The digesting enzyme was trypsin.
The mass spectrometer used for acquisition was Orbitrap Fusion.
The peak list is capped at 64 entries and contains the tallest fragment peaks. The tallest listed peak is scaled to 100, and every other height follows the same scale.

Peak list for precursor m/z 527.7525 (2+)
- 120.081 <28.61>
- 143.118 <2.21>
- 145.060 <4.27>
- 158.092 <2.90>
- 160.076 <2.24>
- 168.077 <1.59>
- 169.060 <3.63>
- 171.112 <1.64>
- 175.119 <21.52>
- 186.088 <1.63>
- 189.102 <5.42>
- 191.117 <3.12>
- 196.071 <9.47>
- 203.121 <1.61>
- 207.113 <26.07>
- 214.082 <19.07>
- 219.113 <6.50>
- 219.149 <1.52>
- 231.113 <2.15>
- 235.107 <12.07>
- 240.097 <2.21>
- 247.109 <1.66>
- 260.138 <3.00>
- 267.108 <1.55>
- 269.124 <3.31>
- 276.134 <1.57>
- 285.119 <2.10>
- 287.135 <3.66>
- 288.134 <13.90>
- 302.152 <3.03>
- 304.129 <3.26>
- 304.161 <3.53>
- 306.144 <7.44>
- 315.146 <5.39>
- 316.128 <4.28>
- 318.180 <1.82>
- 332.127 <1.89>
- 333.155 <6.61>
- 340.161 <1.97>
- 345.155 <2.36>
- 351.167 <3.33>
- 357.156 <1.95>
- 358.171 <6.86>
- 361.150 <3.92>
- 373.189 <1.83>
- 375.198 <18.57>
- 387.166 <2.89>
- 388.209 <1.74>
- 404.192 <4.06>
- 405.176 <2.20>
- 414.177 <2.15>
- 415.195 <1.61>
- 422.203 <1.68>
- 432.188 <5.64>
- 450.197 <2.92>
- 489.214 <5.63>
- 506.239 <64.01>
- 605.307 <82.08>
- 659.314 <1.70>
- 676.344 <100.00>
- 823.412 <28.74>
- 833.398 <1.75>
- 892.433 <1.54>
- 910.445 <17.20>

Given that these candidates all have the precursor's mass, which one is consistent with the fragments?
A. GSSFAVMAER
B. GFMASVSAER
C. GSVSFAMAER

Option A: GSSFAVMAER. Ion matches (b and y): 10 for A, 3 for B and 6 for C.

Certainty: very high
Assignments: F immonium = 120.081, AV-28 internal = 143.118, b2 = 145.060, y1-17 = 158.092, AV internal = 171.112, y1 = 175.119, FA-28 internal = 191.117, SF-28 internal = 207.113, b3-18 = 214.082, FA internal = 219.113, SF internal = 235.107, y2-17 = 287.135, SFA-18 internal = 288.134, AVM internal = 302.152, y2 = 304.161, SFA internal = 306.144, FAV internal = 318.180, MAE internal = 332.127, y3-17 = 358.171, b4-18 = 361.150, AVMA internal = 373.189, y3 = 375.198, a5 = 422.203, b5-18 = 432.188, b5 = 450.197, y4-17 = 489.214, y4 = 506.239, y5 = 605.307, y6-17 = 659.314, y6 = 676.344, y7 = 823.412, y8-18 = 892.433, y8 = 910.445